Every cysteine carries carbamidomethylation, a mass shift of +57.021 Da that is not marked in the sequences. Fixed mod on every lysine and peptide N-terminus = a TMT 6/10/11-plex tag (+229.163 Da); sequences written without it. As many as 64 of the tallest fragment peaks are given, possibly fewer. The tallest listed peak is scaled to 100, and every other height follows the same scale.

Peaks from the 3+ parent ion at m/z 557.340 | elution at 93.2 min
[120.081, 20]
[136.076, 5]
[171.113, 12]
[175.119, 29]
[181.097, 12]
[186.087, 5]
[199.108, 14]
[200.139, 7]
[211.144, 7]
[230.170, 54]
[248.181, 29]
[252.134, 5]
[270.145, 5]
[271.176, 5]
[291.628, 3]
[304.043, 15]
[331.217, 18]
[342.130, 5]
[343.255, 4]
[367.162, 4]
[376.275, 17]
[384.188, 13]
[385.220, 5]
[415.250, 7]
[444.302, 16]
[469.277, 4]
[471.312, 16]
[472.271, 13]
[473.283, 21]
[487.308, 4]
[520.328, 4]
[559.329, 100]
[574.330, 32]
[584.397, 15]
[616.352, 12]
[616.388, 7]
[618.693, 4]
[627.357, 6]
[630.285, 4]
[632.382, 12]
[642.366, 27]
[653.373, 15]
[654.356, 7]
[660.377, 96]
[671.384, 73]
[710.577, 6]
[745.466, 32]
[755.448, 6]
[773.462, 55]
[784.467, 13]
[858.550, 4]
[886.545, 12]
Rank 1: TLDTLLLPTANIR
Confidence in the match: 0.99
Formula: C72[13C]4H133N18[15N]O22 | Theoretical neutral mass: 1668.9977 Da | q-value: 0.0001 | Source protein: Ras GTPase-activating-like protein IQGAP2 (Iqgap2, Q3UQ44) | Observed mass: 1668.998 Da | Order not shown by the fragments: A10-I12
Fragment ions: {"b3": 559.329, "b4": 660.377, "y6": 671.384, "b5": 773.462, "whole tag": 230.170, "y5": 574.330, "a5": 745.466, "y1": 175.119, "b4-H2O": 642.366, "y4": 473.283, "b1": 331.217, "b2": 444.302, "y6-H2O": 653.373, "internal PT": 199.108, "internal PTAN": 384.188, "y7": 784.467, "b6": 886.545, "internal PT-H2O": 181.097, "a4": 632.382, "internal PT-CO": 171.113, "internal LP": 211.144, "y6-NH3": 654.356, "b5-H2O": 755.448, "y3-NH3": 385.220, "internal PTA": 270.145, "internal PTA-H2O": 252.134, "internal AN": 186.087, "y2-NH3": 271.176, "a6": 858.550}

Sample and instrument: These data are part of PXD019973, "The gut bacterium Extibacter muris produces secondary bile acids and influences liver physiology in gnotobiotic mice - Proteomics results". The sample comes from Mus musculus. The sample: material: liver. enzyme=trypsin. Mass spectrometer: Q Exactive HF.